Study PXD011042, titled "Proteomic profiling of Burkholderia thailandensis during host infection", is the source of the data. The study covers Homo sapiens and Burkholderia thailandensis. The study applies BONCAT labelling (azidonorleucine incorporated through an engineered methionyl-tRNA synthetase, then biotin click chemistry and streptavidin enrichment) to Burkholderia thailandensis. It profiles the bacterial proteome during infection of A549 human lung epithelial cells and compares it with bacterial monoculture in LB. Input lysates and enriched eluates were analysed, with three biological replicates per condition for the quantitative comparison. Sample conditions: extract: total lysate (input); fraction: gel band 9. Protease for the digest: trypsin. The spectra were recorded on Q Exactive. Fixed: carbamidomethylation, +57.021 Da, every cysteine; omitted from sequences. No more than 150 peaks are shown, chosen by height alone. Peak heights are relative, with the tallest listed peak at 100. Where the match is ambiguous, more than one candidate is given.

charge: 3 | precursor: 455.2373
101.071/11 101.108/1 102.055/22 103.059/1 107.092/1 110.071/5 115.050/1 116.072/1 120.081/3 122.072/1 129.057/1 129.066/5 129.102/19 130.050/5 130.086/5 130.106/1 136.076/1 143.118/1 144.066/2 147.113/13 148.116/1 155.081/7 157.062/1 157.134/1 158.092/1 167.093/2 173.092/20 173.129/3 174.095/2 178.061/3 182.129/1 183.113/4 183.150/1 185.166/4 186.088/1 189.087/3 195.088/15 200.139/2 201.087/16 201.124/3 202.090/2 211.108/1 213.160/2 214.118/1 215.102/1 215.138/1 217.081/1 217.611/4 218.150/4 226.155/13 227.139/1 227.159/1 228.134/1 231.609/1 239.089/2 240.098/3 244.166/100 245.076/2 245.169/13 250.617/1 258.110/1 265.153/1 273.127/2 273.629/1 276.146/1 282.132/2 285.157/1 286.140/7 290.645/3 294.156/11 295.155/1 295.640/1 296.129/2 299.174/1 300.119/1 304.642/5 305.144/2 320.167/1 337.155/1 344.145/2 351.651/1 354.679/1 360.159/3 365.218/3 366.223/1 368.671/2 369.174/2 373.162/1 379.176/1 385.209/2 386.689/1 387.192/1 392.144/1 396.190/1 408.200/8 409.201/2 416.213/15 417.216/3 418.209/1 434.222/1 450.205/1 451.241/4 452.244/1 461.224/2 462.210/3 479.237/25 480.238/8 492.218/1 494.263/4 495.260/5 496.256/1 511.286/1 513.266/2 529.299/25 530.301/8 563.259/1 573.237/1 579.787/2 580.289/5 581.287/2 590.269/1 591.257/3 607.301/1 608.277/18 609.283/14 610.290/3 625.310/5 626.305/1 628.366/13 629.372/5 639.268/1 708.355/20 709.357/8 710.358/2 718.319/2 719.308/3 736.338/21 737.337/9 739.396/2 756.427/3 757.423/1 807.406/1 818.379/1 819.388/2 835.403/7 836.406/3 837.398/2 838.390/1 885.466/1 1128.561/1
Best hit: GHVNAEQVLGDPK [confident]
PTMs: none; Calculated monoisotopic mass: 1362.6892 Da; Explained intensity: 76%; Bonds covered: 10 of 12; Protein: Aspartokinase (C7S16_1268, A0AAW9D5E5); Protein positions: 337-349; Species: Burkholderia thailandensis; Stretches of unproven order: G1-H2, G10-D11
Fragment matches:
147.113  y1
244.166  y2
416.213  y4
529.299  y5
265.153  y5++
628.366  y6
756.427  y7
885.466  y8
195.088  b2
294.156  b3
408.200  b4
479.237  b5
608.277  b6
304.642  b6++
736.338  b7
368.671  b7++
835.403  b8
418.209  b8++
129.102  y1-H2O
130.086  y1-NH3
226.155  y2-H2O
227.139  y2-NH3
511.286  y5-H2O
739.396  y7-NH3
276.146  b3-H2O
461.224  b5-H2O
462.210  b5-NH3
231.609  b5-NH3++
590.269  b6-H2O
591.257  b6-NH3
295.640  b6-H2O++
296.129  b6-NH3++
719.308  b7-NH3
360.159  b7-NH3++
818.379  b8-NH3
167.093  a2
451.241  a5
807.406  a8
158.092  internal-NA-CO
173.092  internal-AE-CO
185.166  internal-VL-CO
186.088  internal-NA
200.139  internal-QV-CO
201.087  internal-AE
213.160  internal-VL
214.118  internal-VN
228.134  internal-QV
240.098  internal-EQ-H2O
258.110  internal-EQ
285.157  internal-VNA
286.140  internal-LGD
385.209  internal-VLGD
101.071  imm Q
101.108  imm K
102.055  imm E
110.071  imm H
103.059  imm E 13C
130.106  y1-H2O 13C
148.116  y1 13C
174.095  internal-AE-CO 13C
202.090  internal-AE 13C
227.159  y2-H2O 13C
245.169  y2 13C
305.144  b6++ 13C
409.201  b4 13C
417.216  y4 13C
452.244  a5 13C
480.238  b5 13C
530.301  y5 13C
609.283  b6 13C
610.290  b6 13C2
629.372  y6 13C
737.337  b7 13C
836.406  b8 13C